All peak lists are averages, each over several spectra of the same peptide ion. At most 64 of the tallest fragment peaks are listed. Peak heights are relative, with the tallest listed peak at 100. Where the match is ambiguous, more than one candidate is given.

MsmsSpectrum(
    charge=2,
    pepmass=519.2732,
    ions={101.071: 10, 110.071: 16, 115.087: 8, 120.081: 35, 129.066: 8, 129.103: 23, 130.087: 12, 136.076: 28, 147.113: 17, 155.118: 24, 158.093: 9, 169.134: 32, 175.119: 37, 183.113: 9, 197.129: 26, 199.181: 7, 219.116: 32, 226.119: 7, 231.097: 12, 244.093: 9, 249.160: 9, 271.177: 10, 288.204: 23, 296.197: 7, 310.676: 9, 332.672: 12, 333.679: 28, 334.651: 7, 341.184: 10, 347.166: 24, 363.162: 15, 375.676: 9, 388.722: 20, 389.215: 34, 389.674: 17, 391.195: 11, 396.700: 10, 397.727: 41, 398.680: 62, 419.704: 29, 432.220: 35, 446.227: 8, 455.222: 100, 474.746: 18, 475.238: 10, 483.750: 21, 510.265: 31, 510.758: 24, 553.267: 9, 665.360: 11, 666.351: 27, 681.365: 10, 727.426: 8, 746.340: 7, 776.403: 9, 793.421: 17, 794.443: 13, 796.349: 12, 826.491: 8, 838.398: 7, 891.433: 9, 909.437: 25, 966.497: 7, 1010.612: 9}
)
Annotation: y7 at 681.37, y7++ at 341.18, y8 +I at 794.44, y8++ at 397.73, y10 +GD at 966.50, y10++ at 483.75, b2 +AG at 129.07, b3 +D at 244.09, y7-NH3++ at 332.67, y8-NH3++ at 389.22, y9-H2O++ at 446.23, y10-H2O++ at 474.75, y10-NH3++ at 475.24, b8-H2O at 665.36, a2 at 101.07, precursor-H2O++ at 510.27, precursor-NH3++ at 510.76
Leading candidate: AGDIAAAIGLK and a potassium ion in place of a proton (+37.956 Da), position not fixed by the fragments (0.65); AKLHDYYK (0.15)
More than one sequence is compatible with the scan.

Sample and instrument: Material from Escherichia coli was analysed. Fragmentation type: HCD.